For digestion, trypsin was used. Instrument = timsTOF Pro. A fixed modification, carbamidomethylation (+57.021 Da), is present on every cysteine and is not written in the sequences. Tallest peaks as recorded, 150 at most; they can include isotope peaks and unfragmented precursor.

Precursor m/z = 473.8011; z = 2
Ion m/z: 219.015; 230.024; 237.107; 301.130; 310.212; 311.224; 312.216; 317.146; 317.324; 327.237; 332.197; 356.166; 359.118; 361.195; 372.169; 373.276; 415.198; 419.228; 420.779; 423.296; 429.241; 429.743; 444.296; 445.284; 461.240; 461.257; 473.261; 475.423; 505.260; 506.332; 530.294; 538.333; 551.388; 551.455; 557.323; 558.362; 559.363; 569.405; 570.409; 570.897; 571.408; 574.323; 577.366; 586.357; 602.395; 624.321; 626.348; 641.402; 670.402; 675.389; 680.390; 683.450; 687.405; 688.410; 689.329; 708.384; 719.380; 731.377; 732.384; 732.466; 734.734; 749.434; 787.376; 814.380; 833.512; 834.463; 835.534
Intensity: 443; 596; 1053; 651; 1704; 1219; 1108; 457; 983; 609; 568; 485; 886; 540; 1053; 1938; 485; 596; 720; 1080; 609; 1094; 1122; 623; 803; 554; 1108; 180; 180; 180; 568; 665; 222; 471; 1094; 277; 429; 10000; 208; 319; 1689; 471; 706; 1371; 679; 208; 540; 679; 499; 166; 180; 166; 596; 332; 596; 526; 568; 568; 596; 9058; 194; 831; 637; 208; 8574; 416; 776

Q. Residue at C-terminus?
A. Lysine, K.

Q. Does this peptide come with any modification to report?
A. No modification to report.

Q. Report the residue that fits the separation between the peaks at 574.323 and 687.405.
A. The observed gap, 113.082, agrees with the residue mass of leucine or isoleucine (L/I), 113.084.

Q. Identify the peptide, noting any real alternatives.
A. {"ITYPVLIK": "confident, 98%"}

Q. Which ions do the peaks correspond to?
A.
310.212 int PVL
373.276 y3
423.296 int PVLI
461.240 int TYPV
569.405 y5
570.409 y5 M+1
574.323 b5
687.405 b6
688.410 b6 M+1
732.466 y6
833.512 y7